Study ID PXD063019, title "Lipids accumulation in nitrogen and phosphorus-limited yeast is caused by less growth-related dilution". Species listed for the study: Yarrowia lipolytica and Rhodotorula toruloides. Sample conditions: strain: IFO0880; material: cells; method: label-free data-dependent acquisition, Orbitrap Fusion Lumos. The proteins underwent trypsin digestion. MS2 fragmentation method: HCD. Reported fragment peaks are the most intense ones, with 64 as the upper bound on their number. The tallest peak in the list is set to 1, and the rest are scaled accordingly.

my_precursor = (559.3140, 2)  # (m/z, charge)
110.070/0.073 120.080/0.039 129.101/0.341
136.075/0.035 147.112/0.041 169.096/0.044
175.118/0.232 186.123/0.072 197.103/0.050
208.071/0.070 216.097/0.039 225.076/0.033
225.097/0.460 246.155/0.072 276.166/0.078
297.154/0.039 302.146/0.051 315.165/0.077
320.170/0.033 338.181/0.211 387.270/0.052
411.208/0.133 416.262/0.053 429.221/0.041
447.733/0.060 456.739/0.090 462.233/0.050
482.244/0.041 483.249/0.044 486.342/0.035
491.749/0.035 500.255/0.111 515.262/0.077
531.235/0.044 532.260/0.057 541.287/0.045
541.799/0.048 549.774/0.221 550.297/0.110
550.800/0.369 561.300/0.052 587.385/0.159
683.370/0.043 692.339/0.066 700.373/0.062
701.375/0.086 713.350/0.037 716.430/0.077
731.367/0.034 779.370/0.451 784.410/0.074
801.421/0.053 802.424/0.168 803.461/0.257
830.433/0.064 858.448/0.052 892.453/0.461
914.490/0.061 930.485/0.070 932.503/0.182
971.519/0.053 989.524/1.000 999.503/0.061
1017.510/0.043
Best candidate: KGESETVVLR
Conf.: 0.99
Could also be: -
Mods: none
Calculated mass: 1116.6139 Da
Precursor mass error: -0.4 ppm
Cleavages seen: 9 of 9
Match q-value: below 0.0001
Marked peaks:
110.070/0.073(unassigned) 120.080/0.039(unassigned) 129.101/0.341(unassigned)
136.075/0.035(unassigned) 147.112/0.041(unassigned) 169.096/0.044(b(2)-NH3)
175.118/0.232(y(1)) 186.123/0.072(b(2)) 197.103/0.050(unassigned)
208.071/0.070(unassigned) 216.097/0.039(unassigned) 225.076/0.033(unassigned)
225.097/0.460(unassigned) 246.155/0.072(unassigned) 276.166/0.078(unassigned)
297.154/0.039(b(3)-H2O) 302.146/0.051(unassigned) 315.165/0.077(b(3))
320.170/0.033(unassigned) 338.181/0.211(unassigned) 387.270/0.052(y(3))
411.208/0.133(unassigned) 416.262/0.053(unassigned) 429.221/0.041(unassigned)
447.733/0.060(unassigned) 456.739/0.090(unassigned) 462.233/0.050(unassigned)
482.244/0.041(unassigned) 483.249/0.044(unassigned) 486.342/0.035(y(4))
491.749/0.035(unassigned) 500.255/0.111(unassigned) 515.262/0.077(unassigned)
531.235/0.044(b(5)) 532.260/0.057(unassigned) 541.287/0.045(unassigned)
541.799/0.048(unassigned) 549.774/0.221(unassigned) 550.297/0.110(unassigned)
550.800/0.369(parent-NH3(2+)) 561.300/0.052(unassigned) 587.385/0.159(y(5))
683.370/0.043(unassigned) 692.339/0.066(unassigned) 700.373/0.062(unassigned)
701.375/0.086(unassigned) 713.350/0.037(b(7)-H2O) 716.430/0.077(y(6))
731.367/0.034(unassigned) 779.370/0.451(unassigned) 784.410/0.074(unassigned)
801.421/0.053(unassigned) 802.424/0.168(a(8)) 803.461/0.257(y(7))
830.433/0.064(b(8)) 858.448/0.052(unassigned) 892.453/0.461(unassigned)
914.490/0.061(y(8)-H2O) 930.485/0.070(unassigned) 932.503/0.182(y(8))
971.519/0.053(y(9)-H2O) 989.524/1.000(y(9)) 999.503/0.061(unassigned)
1017.510/0.043(unassigned)